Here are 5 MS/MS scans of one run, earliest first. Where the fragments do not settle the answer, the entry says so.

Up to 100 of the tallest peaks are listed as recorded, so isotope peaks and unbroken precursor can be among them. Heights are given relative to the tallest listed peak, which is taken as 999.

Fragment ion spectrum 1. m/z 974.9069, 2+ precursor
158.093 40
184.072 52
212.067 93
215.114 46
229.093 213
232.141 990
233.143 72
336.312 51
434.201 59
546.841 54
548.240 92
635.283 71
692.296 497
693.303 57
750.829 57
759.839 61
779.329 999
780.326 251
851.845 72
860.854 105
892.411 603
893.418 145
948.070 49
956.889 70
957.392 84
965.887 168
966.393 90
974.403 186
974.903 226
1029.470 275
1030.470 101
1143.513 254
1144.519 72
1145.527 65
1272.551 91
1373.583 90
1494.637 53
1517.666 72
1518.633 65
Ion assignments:
232.141 → y2 +GR
434.201 → y4 +SD
548.240 → y5 +N
692.296 → y7 +GS
779.329 → y8 +S
892.411 → y9 +L
1029.470 → y10 +H
1143.513 → y11 +N
1272.551 → y12 +E
1517.666 → y15 +GST
229.093 → b2 +NN
158.093 → y1-17
215.114 → y2-17
851.845 → y17-17^2+
212.067 → b2-17
965.887 → p-17^2+
974.403 → p^2+
233.143 → y2 13C
693.303 → y7 13C
780.326 → y8 13C
893.418 → y9 13C
966.393 → p-17^2+ 13C
974.903 → p^2+ 13C
1030.470 → y10 13C
1144.519 → y11 13C
1145.527 → y11 13C2
Candidate peptides:
1) NNSDGSTENHLSGSNSDGR selected as M+1 (0.99)
PTMs: none
Chemical formula: C72H114N28O36
Theoretical neutral mass: 1946.7951 Da
Intensity explained: 87%
Cleavages seen: 11 of 18
Protein: Uncharacterized protein (PF3D7_0702500, Q8IC42)
Stretches of unproven order: S3-D4, G5-T7, G13-S14, S16-D17, G18-R19

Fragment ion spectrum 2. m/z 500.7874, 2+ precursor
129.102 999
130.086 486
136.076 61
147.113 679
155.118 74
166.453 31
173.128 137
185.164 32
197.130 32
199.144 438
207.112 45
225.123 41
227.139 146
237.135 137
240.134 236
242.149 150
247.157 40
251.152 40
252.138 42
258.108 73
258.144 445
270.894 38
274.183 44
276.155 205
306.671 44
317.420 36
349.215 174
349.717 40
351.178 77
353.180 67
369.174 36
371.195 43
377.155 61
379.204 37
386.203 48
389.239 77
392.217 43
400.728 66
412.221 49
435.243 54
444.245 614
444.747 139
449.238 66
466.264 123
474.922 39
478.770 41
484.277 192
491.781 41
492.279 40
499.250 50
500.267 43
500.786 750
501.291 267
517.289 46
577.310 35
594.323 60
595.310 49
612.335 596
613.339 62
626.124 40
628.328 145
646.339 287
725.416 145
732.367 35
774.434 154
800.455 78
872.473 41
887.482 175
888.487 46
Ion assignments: nothing assigned
Candidate peptides: not identified

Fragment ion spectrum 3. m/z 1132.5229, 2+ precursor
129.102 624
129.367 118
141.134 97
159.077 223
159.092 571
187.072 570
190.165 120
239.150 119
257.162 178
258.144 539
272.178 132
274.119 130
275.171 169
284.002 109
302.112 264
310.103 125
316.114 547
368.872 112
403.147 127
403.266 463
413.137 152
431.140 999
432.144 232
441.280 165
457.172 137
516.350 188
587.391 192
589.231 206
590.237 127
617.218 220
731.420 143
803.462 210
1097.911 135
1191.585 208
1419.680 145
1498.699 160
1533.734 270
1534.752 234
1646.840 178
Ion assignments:
275.171 → y2 +QK
403.266 → y3 +K
516.350 → y4 +L
587.391 → y5 +A
803.462 → y7 +SE
1191.585 → y11
1419.680 → y13 +NN
187.072 → b2 +DA
316.114 → b3 +E
431.140 → b4 +D
617.218 → b5 +W
129.102 → y1-18
257.162 → y2-18
258.144 → y2-17
159.077 → a2
403.147 → a4
274.119 → int(DW-28)
302.112 → int(DW)
441.280 → int(ALKQ)
159.092 → immonium W
432.144 → b4 13C
Candidate peptides:
1) DAEDWLNNNSN[Deamidated]ADSEALKQK selected as M+1 (0.55)
2) DAEDWLNNNSNADSEALKQK selected as M+2 (0.25)
The extra dalton could be deamidation or an isotope peak.

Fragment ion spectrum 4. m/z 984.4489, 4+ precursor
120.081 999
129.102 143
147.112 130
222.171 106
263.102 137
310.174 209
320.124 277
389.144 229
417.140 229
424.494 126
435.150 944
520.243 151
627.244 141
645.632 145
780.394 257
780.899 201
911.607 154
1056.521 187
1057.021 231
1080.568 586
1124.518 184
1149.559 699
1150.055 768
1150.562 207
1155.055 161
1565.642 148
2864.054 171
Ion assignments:
147.112 → y1 +K
310.174 → y2 +Y
1080.568 → y9
780.394 → y13^2+
1056.521 → y19^2+
1149.559 → y21^2+ +GE
320.124 → b3 +N[Deamidated]GF
435.150 → b4 +D
129.102 → y1-18
417.140 → b4-18
263.102 → int(FD)
120.081 → immonium F
780.899 → y13^2+ 13C
1057.021 → y19^2+ 13C
1150.055 → y21^2+ 13C
1150.562 → y21^2+ 13C2
Candidate peptides:
1) N[Deamidated]GFDLNDDTTNSNNLGEGTHSAVHNLDGQKESQLYK selected as M+1 (0.60)

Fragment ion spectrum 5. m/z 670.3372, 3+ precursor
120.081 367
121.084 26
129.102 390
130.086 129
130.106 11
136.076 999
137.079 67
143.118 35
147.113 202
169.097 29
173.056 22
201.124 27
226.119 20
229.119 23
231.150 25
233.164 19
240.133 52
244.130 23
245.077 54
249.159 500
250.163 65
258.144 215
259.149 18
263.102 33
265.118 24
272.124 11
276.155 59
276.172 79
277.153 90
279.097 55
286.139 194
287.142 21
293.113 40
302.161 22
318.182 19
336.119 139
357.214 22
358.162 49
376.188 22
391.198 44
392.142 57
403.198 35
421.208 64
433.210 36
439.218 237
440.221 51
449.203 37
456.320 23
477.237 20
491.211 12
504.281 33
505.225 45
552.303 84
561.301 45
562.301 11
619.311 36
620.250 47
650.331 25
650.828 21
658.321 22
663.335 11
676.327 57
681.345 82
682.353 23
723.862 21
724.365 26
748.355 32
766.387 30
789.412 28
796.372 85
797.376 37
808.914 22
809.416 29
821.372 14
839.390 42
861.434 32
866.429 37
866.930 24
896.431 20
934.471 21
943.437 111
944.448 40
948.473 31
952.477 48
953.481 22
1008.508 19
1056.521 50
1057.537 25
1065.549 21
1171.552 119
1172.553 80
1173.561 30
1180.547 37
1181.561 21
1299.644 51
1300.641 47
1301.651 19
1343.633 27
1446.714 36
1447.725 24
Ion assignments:
147.113 → y1 +K
276.155 → y2 +E
439.218 → y3 +Y
552.303 → y4 +I
681.345 → y5 +E
796.372 → y6 +D
943.437 → y7 +F
1056.521 → y8 +I
1171.552 → y9 +D
1299.644 → y10 +K
650.331 → y10^2+
1446.714 → y11 +F
723.862 → y11^2+
808.914 → y13^2+ +GL
866.429 → y14^2+ +D
277.153 → b2 +IY
449.203 → b4 +DG
952.477 → b8
129.102 → y1-18
130.086 → y1-17
258.144 → y2-18
421.208 → y3-18
663.335 → y5-18
934.471 → b8-18
249.159 → a2
173.056 → int(DG)
201.124 → int(DI-28)
229.119 → int(DI)
244.130 → int(KD)
245.077 → int(DE)
263.102 → int(FD)
265.118 → int(YE-28)
276.172 → int(FK)
279.097 → int(YD)
286.139 → int(DGL)
293.113 → int(YE)
318.182 → int(GLF)
336.119 → int(YDG)
357.214 → int(KDI)
358.162 → int(DEI)
376.188 → int(DIF)
391.198 → int(FKD)
392.142 → int(FDE)
433.210 → int(DGLF)
491.211 → int(DIFD)
504.281 → int(LFKD)
505.225 → int(IFDE)
120.081 → immonium F
136.076 → immonium Y
121.084 → immonium F 13C
130.106 → y1-18 13C
137.079 → immonium Y 13C
250.163 → a2 13C
259.149 → y2-18 13C
287.142 → int(DGL) 13C
440.221 → y3 13C
650.828 → y10^2+ 13C
682.353 → y5 13C
724.365 → y11^2+ 13C
797.376 → y6 13C
809.416 → y13^2+ 13C
866.930 → y14^2+ 13C
944.448 → y7 13C
953.481 → b8 13C
1172.553 → y9 13C
1173.561 → y9 13C2
1300.641 → y10 13C
1301.651 → y10 13C2
1447.725 → y11 13C
Candidate peptides:
1) IYDGLFKDIFDEIYEK selected as M+1 (0.99)
PTMs: none
Chemical formula: C96H138N18O29
Theoretical neutral mass: 2006.9877 Da
Intensity explained: 87%
Cleavages seen: 14 of 15
Protein: Isocitrate dehydrogenase [NADP] (PF3D7_1345700, Q8I6T2)
Stretches of unproven order: I1-Y2

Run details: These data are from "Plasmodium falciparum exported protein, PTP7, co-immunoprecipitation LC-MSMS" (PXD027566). The sample was sourced from Plasmodium falciparum 3D7. The study characterises PTP7 (PF3D7_0301700), an exported Plasmodium falciparum protein at the Maurer's clefts involved in trafficking the virulence protein EMP1 to the red blood cell surface. GFP-tagged PTP7 was immunoprecipitated from infected red blood cell lysates with GFP-Trap and co-purifying proteins were identified by LC-MS/MS. Trophozoite-infected RBCs lysed in 1% Triton X-100; GFP-Trap pull-down; on-bead elution with formic acid/trifluoroethanol, TCEP reduction, trypsin digestion; ESI LC-MS/MS on Q Exactive HF. enzyme=trypsin. The mass spectrometer was Q Exactive HF.